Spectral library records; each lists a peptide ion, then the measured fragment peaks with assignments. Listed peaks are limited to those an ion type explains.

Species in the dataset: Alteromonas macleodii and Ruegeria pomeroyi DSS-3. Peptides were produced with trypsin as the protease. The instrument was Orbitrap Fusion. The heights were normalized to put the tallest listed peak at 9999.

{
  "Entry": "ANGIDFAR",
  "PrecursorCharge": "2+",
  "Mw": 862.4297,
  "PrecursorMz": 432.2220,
  "x": [158.092, 169.061, 171.113, 172.072, 175.119, 186.087, 225.098, 226.082, 229.130, 235.108, 243.109, 246.156, 263.102, 286.138, 311.171, 376.196, 393.224, 490.239, 491.222, 508.251, 621.336, 678.356, 775.372, 792.398],
  "h": [1022, 1825, 340, 781, 2888, 1986, 473, 433, 843, 615, 2097, 1053, 653, 376, 4050, 474, 5283, 299, 478, 9999, 1224, 4763, 550, 378],
  "label": ["a2+", "b2-NH3+", "internal GI", "internal NG", "y1+", "b2+", "b3-H2O+", "b3-NH3+", "y2-NH3+", "internal DF-CO", "b3+", "y2+", "internal DF", "internal GID", "y5++", "y3-NH3+", "y3+", "y4-H2O+", "y4-NH3+", "y4+", "y5+", "y6+", "y7-NH3+", "y7+"]
}
Est. probability: 0.99

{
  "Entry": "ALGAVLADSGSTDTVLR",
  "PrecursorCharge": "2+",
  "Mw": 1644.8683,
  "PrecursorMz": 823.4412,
  "x": [157.133, 171.112, 175.119, 185.128, 228.134, 242.149, 271.176, 285.192, 288.203, 313.187, 341.218, 384.262, 412.256, 488.317, 525.337, 704.391, 791.427, 848.447, 935.477, 1050.503, 1121.541, 1234.624, 1333.695, 1461.740],
  "h": [2134, 866, 3310, 3091, 2776, 6049, 638, 2356, 860, 5952, 1263, 1969, 3659, 2785, 673, 710, 796, 2308, 5317, 6088, 9999, 9047, 2778, 831],
  "label": ["a2+", "internal LG", "y1+", "b2+", "internal GAV", "b3+", "y2-NH3+", "a4+", "y2+", "b4+", "internal LGAV", "a5+", "b5+", "y4+", "b6+", "y6+", "y7+", "y8+", "y9+", "y10+", "y11+", "y12+", "y13+", "y15+"]
}
Est. probability: 0.99

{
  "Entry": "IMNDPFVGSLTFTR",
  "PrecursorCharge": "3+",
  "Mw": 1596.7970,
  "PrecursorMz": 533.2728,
  "x": [158.092, 173.128, 175.119, 187.144, 201.123, 213.086, 215.139, 217.135, 221.128, 230.077, 245.129, 246.090, 249.123, 259.140, 276.166, 327.130, 344.197, 353.697, 359.172, 360.153, 361.117, 382.208, 401.219, 406.207, 423.235, 456.187, 457.171, 474.201, 506.271, 507.253, 524.282, 554.228, 571.254, 637.366, 690.324, 701.296, 718.321, 724.397, 781.419, 817.391, 862.478, 880.487, 1009.544, 1106.593, 1124.614],
  "h": [493, 1211, 2023, 304, 440, 286, 348, 4440, 688, 505, 3706, 447, 535, 1255, 1148, 826, 885, 464, 329, 634, 1024, 371, 355, 589, 3012, 399, 675, 2491, 300, 324, 7245, 404, 1526, 1778, 343, 394, 3000, 2116, 9999, 283, 1025, 2107, 295, 349, 281],
  "label": ["y1-NH3+", "internal SL-CO", "y1+", "internal LT-CO", "internal SL", "internal DP", "internal LT", "a2+", "internal TF-CO", "internal ND", "b2+", "internal MN", "internal TF", "y2-NH3+", "y2+", "internal NDP", "internal PFV", "y6-H2O++", "b3+", "internal DPF", "internal MND", "y7-H2O++", "internal PFVG", "y3-NH3+", "y3+", "b4-H2O+", "b4-NH3+", "b4+", "y4-H2O+", "y4-NH3+", "y4+", "b5-NH3+", "b5+", "y5+", "a6+", "b6-NH3+", "b6+", "y6+", "y7+", "b7+", "y8-H2O+", "y8+", "y9-H2O+", "y10-H2O+", "y10+"]
}
Est. probability: 0.99

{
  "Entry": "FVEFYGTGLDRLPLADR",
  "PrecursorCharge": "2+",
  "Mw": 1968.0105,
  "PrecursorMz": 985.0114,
  "x": [175.119, 219.149, 247.144, 376.186, 474.270, 523.255, 571.320, 666.397, 684.401, 797.424, 822.493, 840.508, 976.002, 976.503, 1108.604, 1129.503, 1130.505, 1266.685, 1285.634, 1429.739, 1794.898, 1795.901],
  "h": [9999, 6154, 4186, 3126, 969, 1017, 2638, 1024, 1195, 2127, 954, 909, 996, 2641, 774, 768, 769, 1890, 1117, 1219, 3937, 4761],
  "label": ["y1+", "a2+", "b2+", "b3+", "y4+", "b4+", "y5+", "y6-H2O+", "y6+", "y14++", "y7-H2O+", "y7+", "prec-H2O++", "prec-NH3++", "y10-NH3+", "b10+", "b10+ iso1", "y12-NH3+", "b11+", "y13-NH3+", "b16+", "b16+ iso1"]
}
Est. probability: 0.99

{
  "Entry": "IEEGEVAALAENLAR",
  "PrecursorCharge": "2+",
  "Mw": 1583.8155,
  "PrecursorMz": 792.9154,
  "x": [159.076, 169.061, 171.113, 175.119, 187.071, 201.087, 201.123, 215.139, 229.117, 241.081, 243.133, 244.092, 246.156, 259.092, 286.140, 298.103, 300.155, 315.129, 316.113, 359.240, 372.176, 415.181, 429.196, 445.155, 473.283, 540.225, 558.236, 602.324, 673.362, 786.446, 857.483, 928.520, 1027.587, 1156.635, 1213.653, 1324.677, 1342.694, 1471.740],
  "h": [482, 477, 413, 2468, 2418, 393, 1109, 3115, 1237, 589, 3803, 406, 1016, 790, 1561, 1612, 469, 677, 2148, 419, 785, 557, 633, 853, 1643, 702, 679, 1538, 4309, 3740, 5746, 9999, 4880, 1061, 2927, 612, 2895, 425],
  "label": ["internal EG-CO", "internal EG-H2O", "internal VA", "y1+", "internal EG", "internal AE", "internal EV-CO", "a2+", "internal EV", "internal EE-H2O", "b2+", "internal EN", "y2+", "internal EE", "internal GEV", "internal EEG-H2O", "internal EVA", "internal AEN", "internal EEG", "y3+", "b3+", "internal EGEV", "b4+", "internal EEGE", "y4+", "b5-H2O+", "b5+", "y5+", "y6+", "y7+", "y8+", "y9+", "y10+", "y11+", "y12+", "y13-H2O+", "y13+", "y14+"]
}
Est. probability: 0.99

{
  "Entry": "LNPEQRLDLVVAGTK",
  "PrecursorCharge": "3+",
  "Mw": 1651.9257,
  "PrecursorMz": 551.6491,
  "x": [200.139, 211.107, 228.134, 230.150, 248.160, 287.171, 305.182, 376.218, 475.288, 475.940, 476.273, 513.278, 574.355, 591.353, 600.358, 655.874, 664.879, 687.438, 704.402, 704.899, 713.405, 739.373, 770.428, 949.470, 1178.652],
  "h": [1389, 3308, 3818, 615, 1669, 452, 2861, 3747, 2517, 2519, 3266, 446, 814, 391, 2756, 502, 1816, 808, 1044, 1113, 9999, 1936, 902, 395, 946],
  "label": ["a2+", "b2-NH3+", "b2+", "y2-H2O+", "y2+", "y3-H2O+", "y3+", "y4+", "y5+", "y13+++", "y13+++ iso1", "internal QRLD", "y6+", "y11-H2O++", "y11++", "y12-H2O++", "y12++", "y7+", "y13-H2O++", "y13-NH3++", "y13++", "internal PEQRLD", "y14++", "b8-NH3+", "b10+"]
}
Est. probability: 0.99